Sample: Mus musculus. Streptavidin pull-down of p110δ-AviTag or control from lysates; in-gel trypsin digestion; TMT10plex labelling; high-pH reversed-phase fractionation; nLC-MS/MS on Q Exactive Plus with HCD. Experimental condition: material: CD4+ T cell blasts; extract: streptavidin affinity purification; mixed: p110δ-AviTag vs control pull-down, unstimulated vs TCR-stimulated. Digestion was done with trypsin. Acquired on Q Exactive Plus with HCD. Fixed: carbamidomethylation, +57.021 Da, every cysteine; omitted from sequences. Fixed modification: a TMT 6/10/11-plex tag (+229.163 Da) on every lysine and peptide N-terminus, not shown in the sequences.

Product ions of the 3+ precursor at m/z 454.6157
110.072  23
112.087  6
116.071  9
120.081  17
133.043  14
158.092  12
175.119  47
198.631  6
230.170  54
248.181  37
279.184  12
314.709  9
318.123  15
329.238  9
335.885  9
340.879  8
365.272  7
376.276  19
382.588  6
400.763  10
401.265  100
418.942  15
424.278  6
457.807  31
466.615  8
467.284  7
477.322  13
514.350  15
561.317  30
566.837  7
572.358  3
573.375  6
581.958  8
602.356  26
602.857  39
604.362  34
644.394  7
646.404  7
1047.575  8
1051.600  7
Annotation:
y1 +R: 175.12
y4 +ILC: 561.32
b1 +V: 329.24
b3(2+) +KD: 401.27
b4(2+) +I: 457.81
b5(2+) +L: 514.35
y1-17: 158.09
y2-17: 318.12
imm(R-17): 112.09
imm(C(cam)): 133.04
cleaved tag: 230.17
First choice: VKDILCR, 0.99
Calculated mass: 1360.8266 Da | Error: -1.0 ppm | Protein match: Protein FAM98B (Fam98b, Q80VD1) | Location: 178-184 | Protein's organism: Mus musculus | Neutral mass: 1360.825 Da | Order not fixed by the main ion series: K2-D3